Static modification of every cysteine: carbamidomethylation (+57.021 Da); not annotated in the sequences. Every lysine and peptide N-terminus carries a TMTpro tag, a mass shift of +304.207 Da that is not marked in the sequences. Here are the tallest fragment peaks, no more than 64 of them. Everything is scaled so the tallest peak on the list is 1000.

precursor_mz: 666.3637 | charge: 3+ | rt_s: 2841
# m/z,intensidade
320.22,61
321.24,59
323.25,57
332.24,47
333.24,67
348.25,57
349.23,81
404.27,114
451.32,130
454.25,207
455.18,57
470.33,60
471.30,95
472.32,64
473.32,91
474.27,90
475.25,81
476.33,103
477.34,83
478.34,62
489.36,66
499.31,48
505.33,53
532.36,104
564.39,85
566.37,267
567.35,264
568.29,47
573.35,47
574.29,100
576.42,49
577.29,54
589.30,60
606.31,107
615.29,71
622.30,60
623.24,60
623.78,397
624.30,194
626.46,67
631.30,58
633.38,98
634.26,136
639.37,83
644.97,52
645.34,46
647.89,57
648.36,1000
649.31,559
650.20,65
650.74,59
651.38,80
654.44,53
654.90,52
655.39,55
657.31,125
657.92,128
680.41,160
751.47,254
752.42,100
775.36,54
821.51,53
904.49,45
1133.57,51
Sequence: VQENEDNLALIHAAR
Confidence: 95%
Modified residues: only the fixed ones | Chemical formula: C79[13C]7H142N24[15N]2O28 | Calculated monoisotopic mass: 1996.0662 Da | Intensity explained: 23% | Cleavages seen: 8 of 14 | Source protein: UV-stimulated scaffold protein A (UVSSA, Q2YD98) | Location: 316-330 | Measured neutral mass: 1996.069 Da | Residues whose order the peaks leave open: E3-N4, D6-N7, H12-R15
Annotated peaks:
mz,ion
404.27,b1
454.25,y4
455.18,y4 isotope
532.36,b2
623.78,b8^2+
633.38,a3
680.41,y6
751.47,y7
752.42,y7 isotope
775.36,b4
904.49,b5
1133.57,b7

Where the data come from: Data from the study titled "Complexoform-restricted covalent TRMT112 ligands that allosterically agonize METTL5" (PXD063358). The sample material stems from Homo sapiens. Experimental condition: strain: Ramos; material: cells; extract: streptavidin enrichment of probe-labelled proteins (protein-directed ABPP); method: TMT multiplex, MS3, Orbitrap; multiplexed conditions: DMSO or competitors FWG-1A, FWG-1B, FWG-2A, FWG-2B (50 µM, 3 h) followed by alkyne probes FWG-3A, FWG-3B, FWG-4A, FWG-4B (10 µM, 1 h); fraction: 05. Protease for the digest: trypsin. Method used for fragmentation: CID. The fragment scans are low resolution (about ±0.5 m/z).